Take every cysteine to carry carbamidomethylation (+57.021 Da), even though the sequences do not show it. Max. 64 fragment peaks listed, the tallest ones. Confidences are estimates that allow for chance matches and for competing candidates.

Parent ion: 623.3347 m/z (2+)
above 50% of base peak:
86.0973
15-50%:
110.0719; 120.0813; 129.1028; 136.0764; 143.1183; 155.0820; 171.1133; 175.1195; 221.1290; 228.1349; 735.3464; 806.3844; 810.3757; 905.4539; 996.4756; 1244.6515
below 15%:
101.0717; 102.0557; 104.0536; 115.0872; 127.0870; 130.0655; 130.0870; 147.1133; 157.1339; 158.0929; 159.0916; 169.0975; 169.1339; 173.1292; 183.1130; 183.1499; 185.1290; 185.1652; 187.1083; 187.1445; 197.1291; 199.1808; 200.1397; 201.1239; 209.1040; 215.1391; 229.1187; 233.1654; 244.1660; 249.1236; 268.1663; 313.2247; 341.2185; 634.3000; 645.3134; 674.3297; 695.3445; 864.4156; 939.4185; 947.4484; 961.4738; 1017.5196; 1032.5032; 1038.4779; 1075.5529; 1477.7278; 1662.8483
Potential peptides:
1. GLGLVATVECAR: very high
Mods: only the fixed ones; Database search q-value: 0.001; Taxon: Streptomyces rimosus; Precursor neutral mass: 1244.655 Da; Order not fixed by the main ion series: G1-L2, V8-A11
Ion assignments: 86.0973 is imm. L/I, 102.0557 is imm. E, 143.1183 is a2, 158.0929 is y1-17, 171.1133 is b2, 175.1195 is y1, 200.1397 is a3, 228.1349 is b3, 313.2247 is a4, 341.2185 is b4, 634.3000 is y5, 735.3464 is y6, 806.3844 is y7, 905.4539 is y8, 1075.5529 is y10

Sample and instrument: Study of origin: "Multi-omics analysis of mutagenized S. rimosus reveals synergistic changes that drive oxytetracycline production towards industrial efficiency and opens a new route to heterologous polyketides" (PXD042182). Taxon: Streptomyces rimosus subsp. rimosus. The proteins were cleaved with trypsin. Data acquired on Q Exactive HF. Fragments with a clear isotope pattern were recalculated as singly charged ions.